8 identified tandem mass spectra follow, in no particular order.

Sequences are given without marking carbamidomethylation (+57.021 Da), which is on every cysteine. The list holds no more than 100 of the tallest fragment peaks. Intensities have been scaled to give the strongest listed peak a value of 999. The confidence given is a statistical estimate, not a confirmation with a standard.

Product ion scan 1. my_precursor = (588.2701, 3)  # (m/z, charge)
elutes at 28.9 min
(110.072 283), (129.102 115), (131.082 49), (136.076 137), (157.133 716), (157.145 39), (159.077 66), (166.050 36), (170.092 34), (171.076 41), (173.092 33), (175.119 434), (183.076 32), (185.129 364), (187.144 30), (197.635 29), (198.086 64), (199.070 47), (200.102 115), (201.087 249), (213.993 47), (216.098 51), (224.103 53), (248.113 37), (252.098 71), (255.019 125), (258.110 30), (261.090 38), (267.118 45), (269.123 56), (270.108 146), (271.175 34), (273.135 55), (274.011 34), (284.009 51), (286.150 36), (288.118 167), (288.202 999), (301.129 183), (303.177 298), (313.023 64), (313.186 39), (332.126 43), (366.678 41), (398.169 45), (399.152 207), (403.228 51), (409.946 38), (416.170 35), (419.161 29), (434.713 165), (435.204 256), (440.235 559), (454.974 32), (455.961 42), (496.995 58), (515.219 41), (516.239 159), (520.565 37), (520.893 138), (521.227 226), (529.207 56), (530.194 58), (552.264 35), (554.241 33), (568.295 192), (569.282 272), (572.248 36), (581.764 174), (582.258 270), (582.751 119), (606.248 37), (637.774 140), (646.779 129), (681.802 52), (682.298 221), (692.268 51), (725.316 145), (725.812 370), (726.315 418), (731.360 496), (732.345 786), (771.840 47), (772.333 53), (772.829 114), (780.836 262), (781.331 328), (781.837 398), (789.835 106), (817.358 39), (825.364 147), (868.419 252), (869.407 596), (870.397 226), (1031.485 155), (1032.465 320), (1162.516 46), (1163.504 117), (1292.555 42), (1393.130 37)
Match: LAQSAEMYHYQ[Deamidated]HQR (prob. 99%)
Error: -0.5 ppm
Bonds covered: 13 of 13
Protein's organism: Homo sapiens
Precursor neutral mass: 1761.788 Da
Peaks accounted for:
110.07 → Imm-H
131.08 → int(SA-CO)
136.08 → Imm-Y
157.13 → a2
159.08 → int(SA)
173.09 → int(AE-CO)
175.12 → y1
183.08 → int(AE-H2O)
185.13 → b2
198.09 → int(QS-H2O)
200.10 → int(AQ)
201.09 → int(AE)
216.10 → int(QS)
261.09 → int(EM)
270.11 → int(SAE-H2O)
273.14 → int(YH-CO)
286.15 → y2-NH3
288.12 → int(SAE)
301.13 → int(YH)
303.18 → y2
313.19 → b3
332.13 → int(AEM)
366.68 → y5^2+
419.16 → int(SAEM)
435.20 → y6^2+
440.24 → y3
516.24 → b9^2+
569.28 → y4
582.26 → y8^2+
637.77 → y9-H2O^2+
646.78 → y9^2+
682.30 → y10^2+
725.81 → y11^2+
726.32 → y11^2+ 13C
732.35 → y5
780.84 → y12-H2O^2+
781.33 → y12-NH3^2+
781.84 → y12-NH3^2+ 13C
789.84 → y12^2+
825.36 → y13^2+
869.41 → y6
1032.47 → y7
1163.50 → y8
1292.56 → y9

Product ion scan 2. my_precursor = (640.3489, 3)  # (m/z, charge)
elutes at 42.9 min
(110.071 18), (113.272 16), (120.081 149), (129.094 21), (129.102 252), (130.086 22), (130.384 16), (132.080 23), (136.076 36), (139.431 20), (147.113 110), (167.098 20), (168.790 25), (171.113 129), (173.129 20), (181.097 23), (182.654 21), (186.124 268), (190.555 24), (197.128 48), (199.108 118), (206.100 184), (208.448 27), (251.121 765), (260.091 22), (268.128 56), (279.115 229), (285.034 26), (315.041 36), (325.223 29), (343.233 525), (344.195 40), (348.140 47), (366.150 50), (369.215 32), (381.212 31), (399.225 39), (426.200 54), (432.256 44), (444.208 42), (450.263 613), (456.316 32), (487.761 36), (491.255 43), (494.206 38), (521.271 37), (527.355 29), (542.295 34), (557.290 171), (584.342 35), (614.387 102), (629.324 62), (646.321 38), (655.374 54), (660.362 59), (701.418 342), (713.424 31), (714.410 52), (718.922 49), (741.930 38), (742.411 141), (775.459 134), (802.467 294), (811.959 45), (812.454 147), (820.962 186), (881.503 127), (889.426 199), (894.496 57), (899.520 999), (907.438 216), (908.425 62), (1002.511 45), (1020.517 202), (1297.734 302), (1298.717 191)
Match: MFSAGKPTSIPTSSALPVK (prob. 99%)
Error: +0.8 ppm
Bonds covered: 15 of 18
Protein's organism: Homo sapiens
Precursor neutral mass: 1918.025 Da
Peaks accounted for:
120.08 → Imm-F
129.10 → y1-H2O
130.09 → y1-NH3
147.11 → y1
171.11 → int(PT-CO)
181.10 → int(PT-H2O)
186.12 → int(GK)
197.13 → int(PV)
199.11 → int(PT)
251.12 → a2
279.12 → b2
325.22 → y3-H2O
343.23 → y3
344.20 → int(SAGK)
348.14 → b3-H2O
366.15 → b3
369.22 → int(SALP)
399.23 → int(PTSI)
444.21 → int(PTSSA)
450.26 → y9^2+
456.32 → y4
494.21 → b5
527.36 → y5
557.29 → int(PTSSAL)
614.39 → y6
701.42 → y7
713.42 → y14^2+
741.93 → y15^2+
802.47 → y8
811.96 → y17-H2O^2+
812.45 → y17-NH3^2+
820.96 → y17^2+
881.50 → y9-H2O
889.43 → b9-H2O
894.50 → y18^2+
899.52 → y9
907.44 → b9
1002.51 → b10-H2O
1020.52 → b10
1297.73 → y13

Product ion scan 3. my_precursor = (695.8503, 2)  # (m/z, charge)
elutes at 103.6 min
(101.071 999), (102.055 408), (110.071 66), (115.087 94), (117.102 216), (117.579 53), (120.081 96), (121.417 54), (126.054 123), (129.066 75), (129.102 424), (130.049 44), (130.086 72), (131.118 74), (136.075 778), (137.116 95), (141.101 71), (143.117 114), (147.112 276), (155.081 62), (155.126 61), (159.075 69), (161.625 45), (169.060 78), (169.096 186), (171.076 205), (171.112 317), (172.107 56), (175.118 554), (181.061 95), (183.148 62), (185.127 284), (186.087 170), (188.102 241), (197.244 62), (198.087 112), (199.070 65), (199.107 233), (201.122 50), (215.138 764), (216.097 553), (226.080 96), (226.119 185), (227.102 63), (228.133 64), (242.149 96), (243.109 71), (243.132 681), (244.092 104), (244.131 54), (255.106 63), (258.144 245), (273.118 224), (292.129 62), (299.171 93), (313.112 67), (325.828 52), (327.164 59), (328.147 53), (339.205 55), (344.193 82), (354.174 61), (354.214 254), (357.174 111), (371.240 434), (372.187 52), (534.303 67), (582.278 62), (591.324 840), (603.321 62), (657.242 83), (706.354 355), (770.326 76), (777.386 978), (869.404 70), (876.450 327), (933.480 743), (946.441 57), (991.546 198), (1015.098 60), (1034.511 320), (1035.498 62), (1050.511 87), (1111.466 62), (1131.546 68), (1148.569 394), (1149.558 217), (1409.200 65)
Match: LQ[Deamidated]NTGVADGYPVR (prob. 95%)
Error: -2.0 ppm
Bonds covered: 10 of 12
Protein's organism: Homo sapiens
Precursor neutral mass: 1389.686 Da
Peaks accounted for:
136.08 → Imm-Y
143.12 → int(VA-CO)
159.08 → int(TG)
171.11 → int(VA)
175.12 → y1
188.10 → int(NT-CO)
198.09 → int(NT-H2O)
215.14 → a2
216.10 → int(NT)
228.13 → int(GVA)
243.13 → b2
244.09 → int(Q[Deamidated]N)
255.11 → int(NTG-H2O)
258.14 → int(TGV)
273.12 → int(NTG)
354.21 → y3-NH3
357.17 → b3
371.24 → y3
372.19 → int(NTGV)
534.30 → y4
591.32 → y5
706.35 → y6
777.39 → y7
876.45 → y8
933.48 → y9
1034.51 → y10
1131.55 → y11-NH3
1148.57 → y11

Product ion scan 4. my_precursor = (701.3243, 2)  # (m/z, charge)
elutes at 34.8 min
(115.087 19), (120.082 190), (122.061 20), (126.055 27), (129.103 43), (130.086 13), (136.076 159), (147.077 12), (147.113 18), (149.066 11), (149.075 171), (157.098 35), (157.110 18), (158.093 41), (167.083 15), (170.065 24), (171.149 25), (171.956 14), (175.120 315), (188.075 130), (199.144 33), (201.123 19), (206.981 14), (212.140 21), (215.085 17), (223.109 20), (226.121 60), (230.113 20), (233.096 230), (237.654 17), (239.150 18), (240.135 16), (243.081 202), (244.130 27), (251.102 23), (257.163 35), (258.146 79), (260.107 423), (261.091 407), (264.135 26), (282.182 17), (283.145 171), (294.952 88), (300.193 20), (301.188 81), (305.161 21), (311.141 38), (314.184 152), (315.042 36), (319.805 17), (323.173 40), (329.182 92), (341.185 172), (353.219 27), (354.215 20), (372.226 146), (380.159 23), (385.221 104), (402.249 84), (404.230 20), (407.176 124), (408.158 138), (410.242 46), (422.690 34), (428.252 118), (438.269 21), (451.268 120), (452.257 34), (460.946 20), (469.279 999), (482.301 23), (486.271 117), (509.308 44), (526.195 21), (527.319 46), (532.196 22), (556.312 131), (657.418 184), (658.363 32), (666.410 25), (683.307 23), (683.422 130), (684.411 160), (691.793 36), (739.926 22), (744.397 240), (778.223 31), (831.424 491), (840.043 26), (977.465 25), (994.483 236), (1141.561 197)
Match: MQ[Deamidated]FYSSTSPPQK (prob. 95%)
Error: +4.2 ppm
Bonds covered: 9 of 11
Protein's organism: Homo sapiens
Precursor neutral mass: 1400.634 Da
Peaks accounted for:
120.08 → Imm-F
129.10 → y1-H2O
130.09 → y1-NH3
136.08 → Imm-Y
147.11 → y1
223.11 → int(YS-CO)
226.12 → int(PQ)
233.10 → a2
243.08 → b2-H2O
251.10 → int(YS)
257.16 → y2-H2O
258.15 → y2-NH3
261.09 → b2
283.15 → int(FY-CO)
311.14 → int(FY)
323.17 → int(PPQ)
329.18 → y6^2+
354.22 → y3-H2O
372.23 → y3
380.16 → a3
408.16 → b3
451.27 → y4-H2O
452.26 → y4-NH3
469.28 → y4
556.31 → y5
744.40 → y7
831.42 → y8
977.47 → y9-NH3
994.48 → y9
1141.56 → y10

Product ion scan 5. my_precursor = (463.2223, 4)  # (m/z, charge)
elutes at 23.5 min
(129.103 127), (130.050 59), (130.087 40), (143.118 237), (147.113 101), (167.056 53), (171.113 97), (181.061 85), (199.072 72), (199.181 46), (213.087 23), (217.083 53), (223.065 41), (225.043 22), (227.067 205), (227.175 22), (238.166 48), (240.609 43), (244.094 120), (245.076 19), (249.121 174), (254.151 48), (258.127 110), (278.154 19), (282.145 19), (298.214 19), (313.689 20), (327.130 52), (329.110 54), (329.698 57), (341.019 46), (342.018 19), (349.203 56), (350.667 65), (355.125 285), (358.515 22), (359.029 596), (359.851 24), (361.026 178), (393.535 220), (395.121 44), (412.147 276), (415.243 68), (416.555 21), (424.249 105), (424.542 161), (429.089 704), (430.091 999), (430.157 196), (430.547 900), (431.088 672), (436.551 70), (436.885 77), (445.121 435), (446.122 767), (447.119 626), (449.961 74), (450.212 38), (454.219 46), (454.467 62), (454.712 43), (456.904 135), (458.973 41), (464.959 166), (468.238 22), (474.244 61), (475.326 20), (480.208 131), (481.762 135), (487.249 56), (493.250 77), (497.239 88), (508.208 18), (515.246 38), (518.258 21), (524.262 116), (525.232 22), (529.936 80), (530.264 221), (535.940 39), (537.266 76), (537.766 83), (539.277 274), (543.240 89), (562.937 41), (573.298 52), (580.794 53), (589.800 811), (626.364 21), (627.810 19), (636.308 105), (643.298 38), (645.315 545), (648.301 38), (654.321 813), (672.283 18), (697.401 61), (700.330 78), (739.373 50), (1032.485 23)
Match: EDQGIETDDEKDSLKK (prob. 99%)
Error: +0.7 ppm
Bonds covered: 10 of 15
Protein's organism: Homo sapiens
Precursor neutral mass: 1848.860 Da
Peaks accounted for:
129.10 → y1-H2O
130.09 → y1-NH3
147.11 → y1
217.08 → a2
227.07 → b2-H2O
238.17 → y4^2+
245.08 → b2
355.13 → b3-H2O
359.85 → y9^3+
393.54 → y10^3+
412.15 → b4-H2O
415.24 → y7-H2O^2+
424.25 → y7^2+
430.16 → b4
436.55 → y11^3+
436.89 → y11^3+ 13C
474.24 → y12^3+
475.33 → y4
481.76 → y8^2+
493.25 → y13^3+
515.25 → a5
525.23 → b5-H2O
530.26 → y9-H2O^2+
535.94 → y14^3+
539.28 → y9^2+
543.24 → b5
580.79 → y10-H2O^2+
589.80 → y10^2+
645.32 → y11-H2O^2+
654.32 → y11^2+
672.28 → b6
739.37 → y13^2+

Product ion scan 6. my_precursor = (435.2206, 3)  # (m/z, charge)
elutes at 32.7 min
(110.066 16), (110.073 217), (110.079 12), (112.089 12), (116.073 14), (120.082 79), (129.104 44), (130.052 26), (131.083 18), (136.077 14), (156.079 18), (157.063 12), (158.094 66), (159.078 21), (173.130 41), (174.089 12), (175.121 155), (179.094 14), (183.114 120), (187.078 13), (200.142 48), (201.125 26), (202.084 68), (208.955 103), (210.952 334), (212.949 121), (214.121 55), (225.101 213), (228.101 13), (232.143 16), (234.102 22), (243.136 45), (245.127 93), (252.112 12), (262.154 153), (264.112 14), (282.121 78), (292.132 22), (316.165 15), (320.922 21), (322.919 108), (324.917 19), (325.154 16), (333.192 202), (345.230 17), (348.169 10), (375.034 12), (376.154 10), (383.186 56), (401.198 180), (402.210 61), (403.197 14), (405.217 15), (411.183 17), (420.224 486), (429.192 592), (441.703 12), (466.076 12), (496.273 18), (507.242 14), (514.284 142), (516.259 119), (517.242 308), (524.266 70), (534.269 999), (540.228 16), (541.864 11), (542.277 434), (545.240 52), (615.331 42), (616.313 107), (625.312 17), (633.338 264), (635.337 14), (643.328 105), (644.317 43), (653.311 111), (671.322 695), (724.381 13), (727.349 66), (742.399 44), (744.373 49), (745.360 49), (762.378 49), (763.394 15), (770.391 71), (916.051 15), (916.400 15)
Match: HSGFLEVNSASR (prob. 99%)
Error: +6.4 ppm
Bonds covered: 10 of 11
Protein's organism: Homo sapiens
Precursor neutral mass: 1302.640 Da
Peaks accounted for:
110.07 → Imm-H
112.09 → Imm-R-NH3
120.08 → Imm-F
131.08 → int(SA-CO)
158.09 → y1-NH3
159.08 → int(SA)
174.09 → int(NS-CO)
175.12 → y1
202.08 → int(NS)
214.12 → int(VN)
225.10 → b2
243.14 → int(LE)
245.13 → y2-NH3
262.15 → y2
264.11 → b3-H2O
282.12 → b3
292.13 → int(SGF)
316.17 → y3-NH3
333.19 → y3
401.20 → a4
402.21 → y4-H2O
403.20 → y4-NH3
405.22 → int(SGFL)
411.18 → b4-H2O
420.22 → y4
429.19 → b4
514.28 → a5
516.26 → y5-H2O
517.24 → y5-NH3
524.27 → b5-H2O
534.27 → y5
542.28 → b5
615.33 → y6-H2O
616.31 → y6-NH3
633.34 → y6
643.33 → a6
653.31 → b6-H2O
671.32 → b6
742.40 → a7
744.37 → y7-H2O
745.36 → y7-NH3
762.38 → y7
770.39 → b7

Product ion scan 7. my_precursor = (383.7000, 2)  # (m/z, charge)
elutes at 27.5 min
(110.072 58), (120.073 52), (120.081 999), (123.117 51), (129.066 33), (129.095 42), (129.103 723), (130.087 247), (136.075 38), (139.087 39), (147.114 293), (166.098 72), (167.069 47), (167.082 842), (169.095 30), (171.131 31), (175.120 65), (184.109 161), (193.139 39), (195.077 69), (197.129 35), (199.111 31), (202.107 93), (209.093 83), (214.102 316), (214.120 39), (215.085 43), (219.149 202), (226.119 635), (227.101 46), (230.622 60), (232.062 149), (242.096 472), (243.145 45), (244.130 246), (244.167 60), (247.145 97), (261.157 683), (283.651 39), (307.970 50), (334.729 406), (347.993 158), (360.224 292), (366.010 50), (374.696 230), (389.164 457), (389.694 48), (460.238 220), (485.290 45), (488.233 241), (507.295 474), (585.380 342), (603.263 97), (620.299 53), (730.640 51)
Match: QMFVNK (prob. 98%)
Error: +1.4 ppm
Bonds covered: 4 of 5
Protein's organism: Homo sapiens
Precursor neutral mass: 765.385 Da
Peaks accounted for:
120.08 → Imm-F
129.10 → y1-H2O
130.09 → y1-NH3
147.11 → y1
214.12 → int(VN)
219.15 → int(FV-CO)
242.10 → b2-H2O
243.15 → y2-H2O
244.13 → y2-NH3
247.15 → int(FV)
261.16 → y2
360.22 → y3
374.70 → p-H2O^2+
389.16 → b3-H2O
488.23 → b4-H2O
507.30 → y4
603.26 → b5-NH3

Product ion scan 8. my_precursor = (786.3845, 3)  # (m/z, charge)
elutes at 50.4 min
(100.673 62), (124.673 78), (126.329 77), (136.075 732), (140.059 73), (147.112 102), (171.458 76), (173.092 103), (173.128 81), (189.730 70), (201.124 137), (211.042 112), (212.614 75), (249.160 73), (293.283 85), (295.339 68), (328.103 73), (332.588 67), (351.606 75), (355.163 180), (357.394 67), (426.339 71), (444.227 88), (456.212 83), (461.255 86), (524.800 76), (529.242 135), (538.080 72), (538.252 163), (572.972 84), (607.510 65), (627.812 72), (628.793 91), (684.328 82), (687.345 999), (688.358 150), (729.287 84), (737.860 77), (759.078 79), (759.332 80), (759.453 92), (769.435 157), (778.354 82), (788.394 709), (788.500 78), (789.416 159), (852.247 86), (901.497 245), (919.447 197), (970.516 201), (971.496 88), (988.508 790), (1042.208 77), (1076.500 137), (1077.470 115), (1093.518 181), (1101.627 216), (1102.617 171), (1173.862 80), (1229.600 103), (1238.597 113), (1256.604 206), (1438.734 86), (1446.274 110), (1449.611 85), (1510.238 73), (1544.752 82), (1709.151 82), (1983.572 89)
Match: [Acetyl]-QSNNKYAASSYLSLTPEQWK (prob. 90%)
Error: -0.8 ppm
Bonds covered: 7 of 19
Precursor neutral mass: 2356.132 Da
Peaks accounted for:
136.08 → Imm-Y
147.11 → y1
173.13 → int(LS-CO)
201.12 → int(LS)
355.16 → int(PEQ)
444.23 → y3-NH3
456.21 → int(TPEQ)
461.26 → y3
538.25 → b10-H2O^2+
628.79 → b11^2+
687.35 → y5
759.33 → b6-H2O
788.39 → y6
970.52 → y8-H2O
971.50 → y8-NH3
988.51 → y8
1438.73 → y12

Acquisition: Species: Homo sapiens. Proteins were subjected to digestion with trypsin. Which fragmentation method? HCD.